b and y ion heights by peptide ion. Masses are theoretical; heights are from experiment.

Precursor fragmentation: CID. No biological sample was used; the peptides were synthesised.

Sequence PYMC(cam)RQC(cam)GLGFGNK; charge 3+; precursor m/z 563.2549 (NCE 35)
233.126,0.16 "y4^2"
261.156,0.12 "y2"
318.177,0.01 "y3"
354.651,0.01 "b5^2"
392.164,0.02 "b3"
418.681,0.01 "b6^2"
465.246,0.02 "y4"
498.696,0.04 "b7^2"
522.267,0.09 "y5"
527.207,0.03 "b8^2"
552.195,0.08 "b4"
583.749,0.03 "b9^2"
612.260,0.02 "b10^2"
635.351,0.04 "y6"
648.800,0.21 "y11^2"
685.794,0.02 "b11^2"
692.373,0.05 "y7"
708.296,0.01 "b5"
714.305,1.00 "b12^2"
771.326,0.06 "b13^2"
795.852,0.50 "y13^2"
852.403,0.02 "y8"

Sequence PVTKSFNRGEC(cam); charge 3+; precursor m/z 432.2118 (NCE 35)
179.048,0.15 "y1"
197.128,0.18 "b2"
298.176,0.03 "b3"
308.091,0.07 "y2"
318.132,0.02 "y5^2"
330.689,0.05 "b6^2"
365.113,0.03 "y3"
387.711,0.12 "b7^2"
391.666,0.10 "y6^2"
426.271,1.00 "b4"
465.761,0.04 "b8^2"
494.272,0.03 "b9^2"
513.303,0.01 "b5"
521.214,0.02 "y4"
549.753,0.88 "y9^2"
558.793,0.46 "b10^2"
599.288,0.76 "y10^2"
635.257,0.09 "y5"
774.414,0.02 "b7"
782.325,0.02 "y6"
869.357,0.08 "y7"

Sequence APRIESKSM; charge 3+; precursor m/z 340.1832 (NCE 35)
219.645,0.02 "b4^2"
284.166,0.09 "b5^2"
325.198,0.02 "b3"
391.730,0.02 "b7^2"
425.726,0.17 "y7^2"
435.246,0.03 "b8^2"
438.282,0.01 "b4"
452.217,0.07 "y4"
474.253,1.00 "y8^2"
581.260,0.01 "y5"

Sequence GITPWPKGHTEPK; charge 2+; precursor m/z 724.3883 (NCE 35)
244.166,0.15 "y2"
272.160,0.06 "b3"
334.672,0.02 "y6^2"
369.213,0.02 "b4"
373.208,0.02 "y3"
390.724,0.02 "b7^2"
398.719,0.03 "y7^2"
419.235,0.01 "b8^2"
447.246,0.05 "y8^2"
474.256,0.05 "y4"
487.764,0.02 "b9^2"
538.288,0.02 "b10^2"
540.285,0.10 "y9^2"
555.293,0.05 "b5"
588.812,1.00 "y10^2"
602.809,0.04 "b11^2"
611.315,0.07 "y5"
639.336,0.46 "y11^2"
651.336,0.17 "b12^2"
652.345,0.23 "b6"
668.336,0.13 "y6"
695.878,0.12 "y12^2"
780.440,0.01 "b7"
796.431,0.03 "y7"
837.462,0.02 "b8"
893.484,0.73 "y8"
974.521,0.13 "b9"
1075.568,0.04 "b10"
1079.563,0.05 "y9"
1176.616,0.29 "y10"
1204.611,0.49 "b11"
1277.664,0.02 "y11"
1301.664,0.05 "b12"

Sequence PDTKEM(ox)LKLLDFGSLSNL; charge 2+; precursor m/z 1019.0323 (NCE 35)
442.230,0.03 "b4"
446.261,0.03 "y4"
533.293,0.02 "y5"
571.272,0.07 "b5"
590.314,0.05 "y6"
718.308,0.05 "b6"
724.379,0.03 "b12^2"
737.383,0.32 "y7"
752.889,0.03 "b13^2"
796.405,0.07 "b14^2"
798.421,0.03 "y14^2"
831.392,0.20 "b7"
852.410,0.36 "y8"
862.469,0.07 "y15^2"
896.464,0.32 "b16^2"
912.992,1.00 "y16^2"
953.485,0.63 "b17^2"
959.487,0.22 "b8"
965.494,0.15 "y9"
970.506,0.05 "y17^2"
1072.571,0.15 "b9"
1078.578,0.12 "y10"
1185.655,0.36 "b10"
1206.673,0.17 "y11"
1300.682,0.59 "b11"
1319.757,0.05 "y12"
1447.750,0.19 "b12"
1466.792,0.07 "y13"
1504.772,0.05 "b13"
1591.804,0.03 "b14"
1595.835,0.07 "y14"

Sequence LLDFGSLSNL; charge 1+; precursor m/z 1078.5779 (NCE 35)
342.202,0.03 "b3"
446.261,0.04 "y4"
489.271,0.04 "b4"
533.293,0.05 "y5"
546.292,0.12 "b5"
590.314,0.17 "y6"
633.324,0.40 "b6"
737.383,0.39 "y7"
746.408,1.00 "b7"
833.440,0.70 "b8"
852.410,0.31 "y8"
947.483,0.79 "b9"
965.494,0.16 "y9"

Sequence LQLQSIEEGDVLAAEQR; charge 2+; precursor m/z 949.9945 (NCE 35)
303.178,0.13 "y2"
355.234,0.05 "b3"
432.220,0.21 "y3"
483.293,0.05 "b4"
503.257,0.42 "y4"
570.325,0.05 "b5"
574.294,0.63 "y5"
665.336,0.06 "y12^2"
683.409,0.12 "b6"
687.378,0.61 "y6"
772.881,0.04 "y14^2"
786.447,0.27 "y7"
812.451,0.07 "b7"
829.423,0.31 "y15^2"
893.453,0.01 "y16^2"
901.474,0.14 "y8"
941.494,0.02 "b8"
958.495,0.50 "y9"
998.515,0.03 "b9"
1087.538,0.47 "y10"
1113.542,0.12 "b10"
1212.611,0.22 "b11"
1216.580,1.00 "y11"
1325.695,0.22 "b12"
1329.664,0.20 "y12"
1396.732,0.19 "b13"
1416.697,0.42 "y13"
1467.769,0.13 "b14"
1544.755,0.10 "y14"
1596.812,0.06 "b15"
1657.839,0.10 "y15"
1724.870,0.04 "b16"

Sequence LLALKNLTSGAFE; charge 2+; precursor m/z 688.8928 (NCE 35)
227.175,0.08 "b2"
295.129,0.53 "y2"
298.213,0.15 "b3"
366.166,0.03 "y3"
383.763,0.07 "b7^2"
411.297,0.12 "b4"
423.187,0.10 "y4"
506.314,0.03 "b10^2"
510.219,0.35 "y5"
539.392,0.10 "b5"
540.290,0.06 "y10^2"
541.832,0.27 "b11^2"
575.809,0.17 "y11^2"
611.267,0.45 "y6"
615.366,0.67 "b12^2"
632.351,0.08 "y12^2"
653.434,0.07 "b6"
724.351,0.03 "y7"
766.519,0.45 "b7"
838.394,0.18 "y8"
867.566,0.45 "b8"
954.598,0.27 "b9"
966.489,0.24 "y9"
1011.620,0.09 "b10"
1079.573,0.16 "y10"
1082.657,1.00 "b11"
1150.610,0.28 "y11"
1229.725,0.06 "b12"

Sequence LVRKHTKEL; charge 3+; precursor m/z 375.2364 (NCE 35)
132.102,0.03 "y1"
185.134,0.03 "b3^2"
213.160,0.01 "b2"
249.182,0.03 "b4^2"
314.177,0.19 "y5^2"
317.711,0.01 "b5^2"
369.261,1.00 "b3"
389.239,0.01 "y3"
432.282,0.06 "b7^2"
456.275,0.06 "y7^2"
490.287,0.06 "y4"
496.804,0.11 "b8^2"
497.356,0.33 "b4"
505.809,0.62 "y8^2"
627.346,0.01 "y5"

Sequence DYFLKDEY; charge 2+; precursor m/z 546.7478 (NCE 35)
182.081,0.44 "y1"
279.098,0.41 "b2"
311.124,0.01 "y2"
407.703,0.12 "y6^2"
426.151,0.36 "y3"
489.234,0.02 "y7^2"
539.250,0.11 "b4"
554.246,0.24 "y4"
667.330,0.48 "y5"
782.372,0.02 "b6"
814.398,1.00 "y6"
911.415,0.38 "b7"

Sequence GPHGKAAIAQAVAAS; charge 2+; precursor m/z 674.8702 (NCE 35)
418.230,0.01 "y5"
466.259,0.02 "b10^2"
501.778,0.10 "b11^2"
529.304,0.02 "y12^2"
546.288,0.02 "y6"
548.294,0.01 "b6"
551.312,0.24 "b12^2"
586.830,0.50 "b13^2"
597.833,0.31 "y13^2"
617.325,0.06 "y7"
619.331,0.04 "b7"
622.349,1.00 "b14^2"
646.359,0.01 "y14^2"
732.415,0.13 "b8"
803.452,0.08 "b9"
931.511,0.05 "b10"
1002.548,0.04 "b11"
1057.600,0.02 "y12"
1101.616,0.03 "b12"

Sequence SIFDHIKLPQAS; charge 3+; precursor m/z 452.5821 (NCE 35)
177.087,0.01 "y2"
201.123,0.13 "b2"
402.198,0.01 "y4"
421.232,0.02 "b7^2"
504.777,0.02 "y9^2"
526.300,0.07 "b9^2"
578.311,1.00 "y10^2"
590.330,0.17 "b10^2"
625.848,0.18 "b11^2"
634.854,0.02 "y11^2"
643.377,0.01 "y6"

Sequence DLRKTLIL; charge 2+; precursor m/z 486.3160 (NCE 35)
229.118,0.06 "b2"
245.186,0.10 "y2"
364.227,0.07 "b6^2"
372.261,0.06 "y6^2"
385.219,0.10 "b3"
420.769,0.77 "b7^2"
428.803,1.00 "y7^2"
513.314,0.06 "b4"
587.413,0.01 "y5"
614.362,0.08 "b5"
727.446,0.25 "b6"
743.514,0.03 "y6"
840.530,0.08 "b7"

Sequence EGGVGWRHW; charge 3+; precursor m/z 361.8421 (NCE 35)
249.632,0.02 "y3^2"
343.161,0.05 "b4"
371.183,1.00 "y5^2"
420.717,0.02 "y6^2"
449.228,0.08 "y7^2"
477.738,0.01 "y8^2"